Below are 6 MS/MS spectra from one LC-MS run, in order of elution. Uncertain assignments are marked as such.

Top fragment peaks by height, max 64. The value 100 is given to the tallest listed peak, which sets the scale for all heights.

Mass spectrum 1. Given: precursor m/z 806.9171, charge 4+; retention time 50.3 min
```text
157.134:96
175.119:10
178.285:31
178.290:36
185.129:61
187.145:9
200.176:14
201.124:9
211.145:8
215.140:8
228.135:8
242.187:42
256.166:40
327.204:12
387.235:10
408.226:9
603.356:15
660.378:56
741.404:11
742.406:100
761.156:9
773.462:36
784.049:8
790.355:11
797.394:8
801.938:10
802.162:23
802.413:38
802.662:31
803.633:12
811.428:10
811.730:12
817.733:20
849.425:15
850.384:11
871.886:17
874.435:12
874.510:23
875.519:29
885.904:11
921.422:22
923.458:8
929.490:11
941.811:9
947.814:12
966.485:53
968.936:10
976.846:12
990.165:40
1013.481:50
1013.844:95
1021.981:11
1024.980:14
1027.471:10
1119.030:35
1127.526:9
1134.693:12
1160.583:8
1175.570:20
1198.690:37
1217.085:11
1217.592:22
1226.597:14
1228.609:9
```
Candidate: ALAAGADVVHFDVMDNHYVPNLTIGPM(ox)VLK isolated at M+1 (probable)
PTMs: oxidation on M27
Chemical formula: C145H227N37O42S2
Precursor neutral mass: 3223.639 Da (M+1 peak)
Identified fragments:
```text
157.134:96 = a2
175.119:10 = unassigned
178.285:31 = unassigned
178.290:36 = unassigned
185.129:61 = b2
187.145:9 = LT-CO internal
200.176:14 = unassigned
201.124:9 = unassigned
211.145:8 = unassigned
215.140:8 = LT internal
228.135:8 = NL internal
242.187:42 = y2-H2O
256.166:40 = b3
327.204:12 = b4
387.235:10 = y7++
408.226:9 = unassigned
603.356:15 = y5
660.378:56 = y6
741.404:11 = unassigned
742.406:100 = unassigned
761.156:9 = unassigned
773.462:36 = y7
784.049:8 = b22+++
790.355:11 = unassigned
797.394:8 = unassigned
801.938:10 = unassigned
802.162:23 = prec-H2O++++
802.413:38 = prec-NH3++++
802.662:31 = prec-NH3++++ M+1
803.633:12 = unassigned
811.428:10 = unassigned
811.730:12 = unassigned
817.733:20 = b23+++
849.425:15 = unassigned
850.384:11 = unassigned
871.886:17 = unassigned
874.435:12 = b25+++
874.510:23 = y8
875.519:29 = y8 M+1
885.904:11 = unassigned
921.422:22 = unassigned
923.458:8 = unassigned
929.490:11 = unassigned
941.811:9 = unassigned
947.814:12 = unassigned
966.485:53 = y26+++
968.936:10 = unassigned
976.846:12 = unassigned
990.165:40 = y27+++
1013.481:50 = b19++
1013.844:95 = y28+++
1021.981:11 = unassigned
1024.980:14 = unassigned
1027.471:10 = unassigned
1119.030:35 = b21++
1127.526:9 = unassigned
1134.693:12 = y11-CH4SO
1160.583:8 = unassigned
1175.570:20 = b22++
1198.690:37 = y11
1217.085:11 = b23-H2O++
1217.592:22 = b23-NH3++
1226.597:14 = unassigned
1228.609:9 = y21++
```

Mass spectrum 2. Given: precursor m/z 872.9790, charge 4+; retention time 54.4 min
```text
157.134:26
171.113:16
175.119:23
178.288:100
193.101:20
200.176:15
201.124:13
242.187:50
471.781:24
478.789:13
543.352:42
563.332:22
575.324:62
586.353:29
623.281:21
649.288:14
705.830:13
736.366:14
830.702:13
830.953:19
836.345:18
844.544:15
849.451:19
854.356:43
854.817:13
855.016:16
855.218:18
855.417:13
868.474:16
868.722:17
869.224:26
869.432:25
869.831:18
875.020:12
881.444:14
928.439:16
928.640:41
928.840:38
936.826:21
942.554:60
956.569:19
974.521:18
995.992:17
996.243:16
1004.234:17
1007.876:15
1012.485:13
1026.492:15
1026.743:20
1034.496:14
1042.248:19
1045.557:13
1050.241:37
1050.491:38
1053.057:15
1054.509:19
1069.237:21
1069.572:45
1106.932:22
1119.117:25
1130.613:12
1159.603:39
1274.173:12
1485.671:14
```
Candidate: no peptide assigned
Precursor neutral mass: 3487.887 Da

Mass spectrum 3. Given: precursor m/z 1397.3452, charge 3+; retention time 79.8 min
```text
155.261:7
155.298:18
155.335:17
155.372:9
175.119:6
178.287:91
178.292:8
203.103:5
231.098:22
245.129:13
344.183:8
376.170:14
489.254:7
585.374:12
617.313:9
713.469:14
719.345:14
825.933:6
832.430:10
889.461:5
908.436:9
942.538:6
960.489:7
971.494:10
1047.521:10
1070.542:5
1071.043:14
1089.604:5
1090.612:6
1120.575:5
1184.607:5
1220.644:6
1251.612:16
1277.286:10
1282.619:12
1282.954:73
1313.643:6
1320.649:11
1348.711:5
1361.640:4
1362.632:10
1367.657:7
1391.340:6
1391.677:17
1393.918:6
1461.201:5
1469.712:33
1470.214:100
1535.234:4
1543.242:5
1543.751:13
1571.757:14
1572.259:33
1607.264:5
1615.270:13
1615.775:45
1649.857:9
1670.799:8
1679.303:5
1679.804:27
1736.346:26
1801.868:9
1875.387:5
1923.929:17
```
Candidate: TEIPFMLQSGFPSEEEQVAQ(deam)YQGMLQMFNDKPVTLR (possible); alternatively TEIPFMLQSGFPSEEEQVAQYQ(deam)GMLQMFNDKPVTLR (unlikely); alternatively TEIPFMLQSGFPSEEEQ(deam)VAQYQGMLQMFNDKPVTLR (unlikely)
Too few site-determining ions to place the modification firmly.
Precursor neutral mass: 4189.014 Da
Identified fragments for the first candidate:
```text
155.261:7 = unassigned
155.298:18 = unassigned
155.335:17 = unassigned
155.372:9 = unassigned
175.119:6 = y1
178.287:91 = unassigned
178.292:8 = unassigned
203.103:5 = a2
231.098:22 = b2
245.129:13 = PF internal
344.183:8 = b3
376.170:14 = PFM internal
489.254:7 = IPFM internal
585.374:12 = y5
617.313:9 = PFMLQ internal
713.469:14 = y6
719.345:14 = b6
825.933:6 = unassigned
832.430:10 = b7
889.461:5 = y15++
908.436:9 = unassigned
942.538:6 = y8
960.489:7 = b8
971.494:10 = unassigned
1047.521:10 = b9
1070.542:5 = unassigned
1071.043:14 = y18++
1089.604:5 = y9
1090.612:6 = y9 M+1
1120.575:5 = y19++
1184.607:5 = y20++
1220.644:6 = y10
1251.612:16 = b11
1277.286:10 = unassigned
1282.619:12 = unassigned
1282.954:73 = y33+++
1313.643:6 = y22++
1320.649:11 = y34+++
1348.711:5 = y11
1361.640:4 = unassigned
1362.632:10 = unassigned
1367.657:7 = unassigned
1391.340:6 = prec-H2O+++
1391.677:17 = prec-NH3+++
1393.918:6 = unassigned
1461.201:5 = y25-H2O++
1469.712:33 = unassigned
1470.214:100 = y25++
1535.234:4 = y26-NH3++
1543.242:5 = unassigned
1543.751:13 = y26++
1571.757:14 = unassigned
1572.259:33 = y27++
1607.264:5 = y28-NH3++
1615.270:13 = unassigned
1615.775:45 = y28++
1649.857:9 = y14
1670.799:8 = y29-H2O++
1679.303:5 = unassigned
1679.804:27 = y29++
1736.346:26 = y30++
1801.868:9 = y31++
1875.387:5 = y32++
1923.929:17 = y33++
```

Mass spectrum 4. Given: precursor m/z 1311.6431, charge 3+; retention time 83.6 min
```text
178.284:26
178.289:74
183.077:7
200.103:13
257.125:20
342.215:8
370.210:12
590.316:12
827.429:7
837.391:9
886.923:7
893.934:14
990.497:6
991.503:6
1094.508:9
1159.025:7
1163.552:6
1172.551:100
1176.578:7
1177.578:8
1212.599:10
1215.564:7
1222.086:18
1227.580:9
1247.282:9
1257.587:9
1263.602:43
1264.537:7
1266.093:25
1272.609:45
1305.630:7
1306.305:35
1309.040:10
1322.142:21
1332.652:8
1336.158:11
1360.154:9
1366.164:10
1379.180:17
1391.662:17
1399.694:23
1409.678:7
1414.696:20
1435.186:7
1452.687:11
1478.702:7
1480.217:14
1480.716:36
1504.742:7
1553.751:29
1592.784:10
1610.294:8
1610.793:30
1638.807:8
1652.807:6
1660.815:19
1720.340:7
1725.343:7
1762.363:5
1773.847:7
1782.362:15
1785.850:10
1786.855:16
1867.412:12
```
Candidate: AQGINETLFMALITLESQEN(deam)HSIQPSELSC(cam)ALGSSR (likely); alternatively AQGINETLFMALITLESQ(deam)ENHSIQPSELSC(cam)ALGSSR (unlikely)
Too few site-determining ions to place the modification firmly.
Precursor neutral mass: 3931.907 Da
Identified fragments for the first candidate:
```text
178.284:26 = unassigned
178.289:74 = unassigned
183.077:7 = b2-NH3
200.103:13 = b2
257.125:20 = b3
342.215:8 = a4
370.210:12 = b4
590.316:12 = unassigned
827.429:7 = b8
837.391:9 = y8
886.923:7 = unassigned
893.934:14 = unassigned
990.497:6 = unassigned
991.503:6 = unassigned
1094.508:9 = y20++
1159.025:7 = y21++
1163.552:6 = unassigned
1172.551:100 = unassigned
1176.578:7 = b11
1177.578:8 = b11 M+1
1212.599:10 = unassigned
1215.564:7 = y22++
1222.086:18 = unassigned
1227.580:9 = unassigned
1247.282:9 = unassigned
1257.587:9 = y23-NH3++
1263.602:43 = y12
1264.537:7 = unassigned
1266.093:25 = y23++
1272.609:45 = unassigned
1305.630:7 = prec-H2O+++
1306.305:35 = unassigned
1309.040:10 = unassigned
1322.142:21 = unassigned
1332.652:8 = unassigned
1336.158:11 = unassigned
1360.154:9 = unassigned
1366.164:10 = unassigned
1379.180:17 = y25++
1391.662:17 = y13
1399.694:23 = unassigned
1409.678:7 = unassigned
1414.696:20 = y26++
1435.186:7 = unassigned
1452.687:11 = unassigned
1478.702:7 = unassigned
1480.217:14 = y27++
1480.716:36 = y27++ M+1
1504.742:7 = y14
1553.751:29 = y28++
1592.784:10 = unassigned
1610.294:8 = y29++
1610.793:30 = unassigned
1638.807:8 = unassigned
1652.807:6 = unassigned
1660.815:19 = y30++
1720.340:7 = unassigned
1725.343:7 = y31++
1762.363:5 = unassigned
1773.847:7 = y32-NH3++
1782.362:15 = y32++
1785.850:10 = unassigned
1786.855:16 = unassigned
1867.412:12 = y34++
```

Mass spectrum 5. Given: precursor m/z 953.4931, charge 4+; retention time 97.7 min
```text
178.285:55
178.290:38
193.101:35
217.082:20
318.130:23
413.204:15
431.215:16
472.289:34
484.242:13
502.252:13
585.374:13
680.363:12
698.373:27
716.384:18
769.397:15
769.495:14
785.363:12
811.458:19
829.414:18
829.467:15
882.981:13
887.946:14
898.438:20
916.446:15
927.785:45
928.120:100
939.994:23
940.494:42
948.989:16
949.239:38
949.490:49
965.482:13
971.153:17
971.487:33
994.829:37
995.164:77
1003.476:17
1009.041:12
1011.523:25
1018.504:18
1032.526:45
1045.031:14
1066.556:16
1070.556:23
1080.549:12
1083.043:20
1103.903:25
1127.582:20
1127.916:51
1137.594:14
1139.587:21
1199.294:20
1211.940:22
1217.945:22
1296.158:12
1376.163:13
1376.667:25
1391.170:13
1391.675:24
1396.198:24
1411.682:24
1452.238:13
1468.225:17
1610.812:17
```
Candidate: SETIATLLAEDETLDENELGEILHAIEKN(deam)VVRSR isolated at M+2 (unlikely); alternatively SETIATLLAEDETLDEN(deam)ELGEILHAIEKNVVRSR isolated at M+2 (unlikely); alternatively SETIATLLAEDETLDENELGEILHAIEKNVVRSR isolated at M+3 (unlikely)
A deamidated peptide is hard to tell from a heavier isotope of the unmodified one.
Precursor neutral mass: 3809.943 Da (M+2 peak)
Identified fragments for the first candidate:
```text
178.285:55 = unassigned
178.290:38 = unassigned
193.101:35 = unassigned
217.082:20 = b2
318.130:23 = b3
413.204:15 = b4-H2O
431.215:16 = b4
472.289:34 = unassigned
484.242:13 = b5-H2O
502.252:13 = b5
585.374:13 = unassigned
680.363:12 = unassigned
698.373:27 = b7-H2O
716.384:18 = b7
769.397:15 = unassigned
769.495:14 = unassigned
785.363:12 = unassigned
811.458:19 = b8-H2O
829.414:18 = unassigned
829.467:15 = b8
882.981:13 = unassigned
887.946:14 = unassigned
898.438:20 = unassigned
916.446:15 = unassigned
927.785:45 = unassigned
928.120:100 = unassigned
939.994:23 = unassigned
940.494:42 = unassigned
948.989:16 = unassigned
949.239:38 = unassigned
949.490:49 = unassigned
965.482:13 = unassigned
971.153:17 = unassigned
971.487:33 = unassigned
994.829:37 = unassigned
995.164:77 = unassigned
1003.476:17 = unassigned
1009.041:12 = unassigned
1011.523:25 = unassigned
1018.504:18 = unassigned
1032.526:45 = unassigned
1045.031:14 = unassigned
1066.556:16 = unassigned
1070.556:23 = unassigned
1080.549:12 = unassigned
1083.043:20 = unassigned
1103.903:25 = unassigned
1127.582:20 = unassigned
1127.916:51 = unassigned
1137.594:14 = unassigned
1139.587:21 = unassigned
1199.294:20 = unassigned
1211.940:22 = unassigned
1217.945:22 = unassigned
1296.158:12 = unassigned
1376.163:13 = unassigned
1376.667:25 = unassigned
1391.170:13 = unassigned
1391.675:24 = unassigned
1396.198:24 = unassigned
1411.682:24 = unassigned
1452.238:13 = unassigned
1468.225:17 = unassigned
1610.812:17 = unassigned
```

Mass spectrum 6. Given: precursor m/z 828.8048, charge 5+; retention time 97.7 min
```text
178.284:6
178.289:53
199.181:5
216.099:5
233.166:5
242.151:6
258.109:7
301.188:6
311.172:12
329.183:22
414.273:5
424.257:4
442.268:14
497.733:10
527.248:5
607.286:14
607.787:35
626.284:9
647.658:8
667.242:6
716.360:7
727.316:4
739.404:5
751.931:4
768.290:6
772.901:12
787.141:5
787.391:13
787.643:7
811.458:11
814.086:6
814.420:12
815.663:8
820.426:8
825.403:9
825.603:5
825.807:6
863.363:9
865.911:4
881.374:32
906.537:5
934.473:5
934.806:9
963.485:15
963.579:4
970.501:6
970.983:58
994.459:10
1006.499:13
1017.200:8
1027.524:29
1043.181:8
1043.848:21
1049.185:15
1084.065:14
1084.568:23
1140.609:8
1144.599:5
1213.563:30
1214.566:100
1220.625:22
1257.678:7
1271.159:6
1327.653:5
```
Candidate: YC(cam)DLDTLLQESDFVC(cam)LILPLTDETHHLFGAEQFAK isolated at M+1 (probable)
PTMs: carbamidomethylation on C2 and carbamidomethylation on C15
Chemical formula: C186H280N44O59S2
Precursor neutral mass: 4138.988 Da (M+1 peak)
Identified fragments:
```text
178.284:6 = unassigned
178.289:53 = unassigned
199.181:5 = unassigned
216.099:5 = unassigned
233.166:5 = unassigned
242.151:6 = unassigned
258.109:7 = GAE internal
301.188:6 = unassigned
311.172:12 = unassigned
329.183:22 = unassigned
414.273:5 = unassigned
424.257:4 = unassigned
442.268:14 = unassigned
497.733:10 = unassigned
527.248:5 = unassigned
607.286:14 = unassigned
607.787:35 = unassigned
626.284:9 = unassigned
647.658:8 = y17+++
667.242:6 = b5
716.360:7 = unassigned
727.316:4 = unassigned
739.404:5 = unassigned
751.931:4 = unassigned
768.290:6 = b6
772.901:12 = unassigned
787.141:5 = unassigned
787.391:13 = unassigned
787.643:7 = unassigned
811.458:11 = unassigned
814.086:6 = y21+++
814.420:12 = y21+++ M+1
815.663:8 = unassigned
820.426:8 = unassigned
825.403:9 = unassigned
825.603:5 = unassigned
825.807:6 = unassigned
863.363:9 = b7-H2O
865.911:4 = y15++
881.374:32 = b7
906.537:5 = unassigned
934.473:5 = y24+++
934.806:9 = y24+++ M+1
963.485:15 = y25+++
963.579:4 = unassigned
970.501:6 = unassigned
970.983:58 = y17++
994.459:10 = b8
1006.499:13 = y26+++
1017.200:8 = unassigned
1027.524:29 = y18++
1043.181:8 = unassigned
1043.848:21 = unassigned
1049.185:15 = y27+++
1084.065:14 = y19++
1084.568:23 = y19++ M+1
1140.609:8 = y20++
1144.599:5 = unassigned
1213.563:30 = unassigned
1214.566:100 = unassigned
1220.625:22 = y21++
1257.678:7 = unassigned
1271.159:6 = unassigned
1327.653:5 = unassigned
```

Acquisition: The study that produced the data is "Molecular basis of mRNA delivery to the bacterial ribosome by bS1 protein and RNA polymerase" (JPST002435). The sample was obtained from Escherichia coli. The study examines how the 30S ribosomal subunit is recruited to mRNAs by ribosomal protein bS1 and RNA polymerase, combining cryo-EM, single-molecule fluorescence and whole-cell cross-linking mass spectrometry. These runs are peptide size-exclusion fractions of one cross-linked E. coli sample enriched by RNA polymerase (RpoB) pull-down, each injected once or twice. Cleaved with trypsin. The mass spectrometer used was Orbitrap Fusion Lumos, with HCD as the fragmentation method.